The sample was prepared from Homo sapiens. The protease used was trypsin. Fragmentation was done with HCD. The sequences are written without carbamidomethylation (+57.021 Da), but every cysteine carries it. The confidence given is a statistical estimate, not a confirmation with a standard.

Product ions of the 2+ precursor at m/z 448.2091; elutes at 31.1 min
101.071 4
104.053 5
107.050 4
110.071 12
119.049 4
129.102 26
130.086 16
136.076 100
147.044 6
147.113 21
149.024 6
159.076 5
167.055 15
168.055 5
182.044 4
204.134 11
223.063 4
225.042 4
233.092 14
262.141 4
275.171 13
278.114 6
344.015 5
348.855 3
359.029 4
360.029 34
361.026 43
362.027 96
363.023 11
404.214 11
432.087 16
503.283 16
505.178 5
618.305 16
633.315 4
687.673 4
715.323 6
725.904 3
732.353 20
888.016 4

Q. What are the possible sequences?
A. YNN[Deamidated]VEAGK (very likely, 90%)

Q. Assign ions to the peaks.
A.
147.113  y1
204.134  y2
275.171  y3
404.214  y4
503.283  y5
618.305  y6
732.353  y7
278.114  b2
129.102  y1-H2O
130.086  y1-NH3
715.323  y7-NH3
136.076  imm(Y)

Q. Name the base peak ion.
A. Assignment for m/z 136.076: imm(Y), i.e. the immonium ion of tyrosine.

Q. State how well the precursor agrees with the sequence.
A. Calculated m/z: 448.2114; error: -5.2 ppm.